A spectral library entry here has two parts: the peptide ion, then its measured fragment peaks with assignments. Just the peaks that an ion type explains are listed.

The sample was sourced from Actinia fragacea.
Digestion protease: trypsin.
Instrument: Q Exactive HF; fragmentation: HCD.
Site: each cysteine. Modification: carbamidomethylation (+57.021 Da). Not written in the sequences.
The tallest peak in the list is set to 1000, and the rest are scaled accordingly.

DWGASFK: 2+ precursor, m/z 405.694
	120.081|281 [imm. F]
	129.066|33 [int(GA)]
	129.103|189 [y1-H2O+]
	130.087|118 [y1-NH3+]
	147.113|268 [y1+]
	159.092|105 [imm. W]
	198.088|39 [int(GAS-H2O)]
	216.098|163 [int(GAS)]
	274.119|912 [a2+]
	276.171|44 [y2-H2O+]
	284.103|134 [b2-H2O+]
	294.182|212 [y2+]
	302.114|103 [b2+]
	339.666|109 [y6-NH3++]
	363.204|25 [y3-H2O+]
	381.214|178 [y3+]
	452.251|81 [y4+]
	491.261|49 [y5-H2O+]
	509.272|1000 [y5+]
Assignment confidence: firm

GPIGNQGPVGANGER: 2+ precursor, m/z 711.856
	101.071|63 [imm. Q]
	127.087|249 [a2+]
	155.082|579 [b2+]
	175.119|137 [y1+]
	240.171|134 [a3+]
	268.166|173 [b3+]
	325.188|95 [b4+]
	422.203|122 [b5-NH3+]
	475.228|112 [y4+]
	546.265|92 [y5+]
	550.262|165 [b6-NH3+]
	567.283|69 [b6+]
	603.284|424 [y6+]
	607.284|60 [b7-NH3+]
	683.345|58 [y14++]
	702.850|66 [p-H2O++]
	703.347|86 [p-NH3++]
	799.406|484 [y8+]
	856.427|1000 [y9+]
	967.461|93 [y10-NH3+]
	984.485|271 [y10+]
	1098.533|162 [y11+]
	1138.525|99 [y12-NH3+]
	1155.550|628 [y12+]
	1268.636|132 [y13+]
Assignment confidence: firm

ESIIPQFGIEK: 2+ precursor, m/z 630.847
	102.056|86 [a1+]
	120.081|360 [imm. F]
	129.103|195 [y1-H2O+]
	130.087|63 [y1-NH3+]
	147.113|121 [y1+]
	173.129|216 [int(SI-CO)]
	189.087|60 [a2+]
	199.072|164 [b2-H2O+]
	201.124|237 [int(SI)]
	217.082|188 [b2+]
	226.119|155 [int(PQ)]
	258.145|75 [y2-H2O+]
	312.156|405 [b3-H2O+]
	330.166|222 [b3+]
	409.724|178 [y7++]
	430.208|93 [int(PQFG)]
	446.263|90 [y4+]
	543.295|105 [int(PQFGI)]
	593.330|177 [y5+]
	672.335|68 [int(PQFGIE)]
	721.386|58 [y6+]
	818.440|1000 [y7+]
	931.527|124 [y8+]
Assignment confidence: firm

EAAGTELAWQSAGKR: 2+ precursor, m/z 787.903
	173.093|145 [a2+]
	175.119|262 [y1+]
	201.088|195 [b2+]
	412.184|175 [b5-H2O+]
	518.306|250 [y5+]
	541.224|189 [b6-H2O+]
	646.364|308 [y6+]
	652.341|192 [y12++]
	687.859|237 [y13++]
	778.895|247 [p-H2O++]
	779.395|287 [p-NH3++]
	832.443|891 [y7+]
	903.480|1000 [y8+]
	1016.564|525 [y9+]
	1145.604|309 [y10+]
	1303.672|305 [y12+]
Assignment confidence: firm